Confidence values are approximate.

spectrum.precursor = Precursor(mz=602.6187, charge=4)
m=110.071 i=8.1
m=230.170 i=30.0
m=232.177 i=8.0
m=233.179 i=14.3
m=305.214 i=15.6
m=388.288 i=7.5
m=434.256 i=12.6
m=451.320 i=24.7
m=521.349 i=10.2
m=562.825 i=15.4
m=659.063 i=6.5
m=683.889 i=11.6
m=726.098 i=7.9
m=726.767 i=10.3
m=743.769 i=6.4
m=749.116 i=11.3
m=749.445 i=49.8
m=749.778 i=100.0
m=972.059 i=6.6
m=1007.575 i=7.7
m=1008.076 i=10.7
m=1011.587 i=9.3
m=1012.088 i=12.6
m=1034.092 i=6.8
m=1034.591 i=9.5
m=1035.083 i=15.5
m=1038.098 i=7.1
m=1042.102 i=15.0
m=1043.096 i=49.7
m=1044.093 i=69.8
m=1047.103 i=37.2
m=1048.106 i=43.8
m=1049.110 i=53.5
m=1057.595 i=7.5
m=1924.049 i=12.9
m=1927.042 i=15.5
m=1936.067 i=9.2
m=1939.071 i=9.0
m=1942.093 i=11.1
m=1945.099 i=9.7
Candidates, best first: {"[+304.2071]-EK[+304.2071]EELETGK[+304.2071]K[+304.2071]": "fairly confident"}
PTMs: a TMTpro tag on the N-terminus, a TMTpro tag on K2, a TMTpro tag on K9 and a TMTpro tag on K10
Molecular formula: C82[13C]28H187N17[15N]8O32
Calculated mass: 2406.4476 Da
Mass error: -0.8 ppm
Backbone bonds with an ion: 4 of 9
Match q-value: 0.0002
Protein: Eukaryotic translation initiation factor 5B (EIF5B, O60841)
Species: Homo sapiens
Precursor neutral mass: 2406.446 Da
Stretches of unproven order: K2-E4, L5-E6, T7-K9
Peak labels: 451.32 -> y1; 305.21 -> cleaved tag; 562.83 -> b4²⁺; 434.26 -> b1; 683.89 -> b6²⁺; 521.35 -> y4²⁺

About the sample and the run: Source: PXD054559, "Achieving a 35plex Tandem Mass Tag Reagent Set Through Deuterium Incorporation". The analysed material came from Homo sapiens. Digest: trypsin. Peptides were fragmented with HCD.